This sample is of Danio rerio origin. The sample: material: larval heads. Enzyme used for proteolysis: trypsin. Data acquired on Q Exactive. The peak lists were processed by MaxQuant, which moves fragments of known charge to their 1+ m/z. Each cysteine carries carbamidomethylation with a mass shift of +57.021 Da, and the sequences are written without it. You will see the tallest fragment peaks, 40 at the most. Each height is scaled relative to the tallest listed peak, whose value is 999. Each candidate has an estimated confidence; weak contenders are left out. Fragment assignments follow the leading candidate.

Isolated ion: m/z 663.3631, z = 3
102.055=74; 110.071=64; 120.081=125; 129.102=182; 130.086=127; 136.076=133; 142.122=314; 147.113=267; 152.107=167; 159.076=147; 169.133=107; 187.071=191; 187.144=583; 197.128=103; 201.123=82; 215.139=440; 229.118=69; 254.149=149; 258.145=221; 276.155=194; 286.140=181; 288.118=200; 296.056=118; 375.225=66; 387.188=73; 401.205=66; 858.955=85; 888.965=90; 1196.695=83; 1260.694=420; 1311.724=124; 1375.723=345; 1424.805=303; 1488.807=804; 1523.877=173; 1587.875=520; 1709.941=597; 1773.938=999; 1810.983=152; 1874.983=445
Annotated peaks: 147.113 is y1 +K; 276.155 is y2 +E; 375.225 is y3 +V; 1260.694 is y11; 1375.723 is y12 +D; 1488.807 is y13 +L; 1587.875 is y14 +V; 858.955 is y15(2+) +E; 1773.938 is y16 +G; 1874.983 is y17 +T; 215.139 is b2 +LT; 401.205 is b4 +GE; 129.102 is y1-H2O; 130.086 is y1-NH3; 258.145 is y2-H2O; 1196.695 is y11-CH4SO; 1311.724 is y12-CH4SO; 1424.805 is y13-CH4SO; 1523.877 is y14-CH4SO; 1709.941 is y16-CH4SO; 1810.983 is y17-CH4SO; 197.128 is b2-H2O; 254.149 is b3-H2O; 187.144 is a2; 159.076 is internal TG; 187.071 is internal GE; 201.123 is internal EV-CO; 229.118 is internal EV; 286.140 is internal GEV; 288.118 is internal TGE; 387.188 is internal TGEV; 102.055 is imm. E
Putative IDs: {"LTGEVLDIM[Oxidation]TRLPSAVEK": "near certain"}
PTMs: oxidation on M9
Theoretical neutral mass: 1987.0660 Da
Precursor mass error: +0.7 ppm
Intensity explained: 88%
Species: Danio rerio